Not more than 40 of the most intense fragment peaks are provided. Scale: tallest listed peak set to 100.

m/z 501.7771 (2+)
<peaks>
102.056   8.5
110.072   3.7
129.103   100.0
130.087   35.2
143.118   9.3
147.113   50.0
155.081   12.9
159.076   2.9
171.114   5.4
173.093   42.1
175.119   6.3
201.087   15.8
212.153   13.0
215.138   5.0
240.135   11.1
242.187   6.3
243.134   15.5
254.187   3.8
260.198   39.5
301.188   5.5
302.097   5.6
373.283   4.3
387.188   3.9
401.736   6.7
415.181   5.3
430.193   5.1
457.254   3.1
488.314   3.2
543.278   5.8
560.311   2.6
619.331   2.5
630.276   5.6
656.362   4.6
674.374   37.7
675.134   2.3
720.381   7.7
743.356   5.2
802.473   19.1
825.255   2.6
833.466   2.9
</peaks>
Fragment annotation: imm(E) at 102.056, y1-H2O at 129.103, y1-NH3 at 130.087, y1 at 147.113, a2 at 173.093, b2 at 201.087, y2-H2O at 242.187, y2 at 260.198, a3 at 301.188, int. GED at 302.097, y3 at 373.283, y7++ at 401.736, int. GEDI at 415.181, int. KGED at 430.193, y8-H2O++ at 457.254, y4 at 488.314, b6 at 630.276, y6-H2O at 656.362, y6 at 674.374, b7 at 743.356, y7 at 802.473
Possible peptides:
- AEKGEDILK	confident, 99%
Formula: C43H75N11O16
Precursor error: +0.3 ppm
Matched intensity: 77%
Bonds covered: 6 of 8
Neutral mass: 1001.540 Da
Residues the ladder does not order: A1-E2, G4-E5

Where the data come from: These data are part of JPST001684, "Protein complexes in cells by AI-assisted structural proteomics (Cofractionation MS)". The sample was prepared from Bacillus subtilis subsp. subtilis str. 168. Experimental condition: strain: 168. Proteins were subjected to digestion with trypsin. The data come from Q Exactive.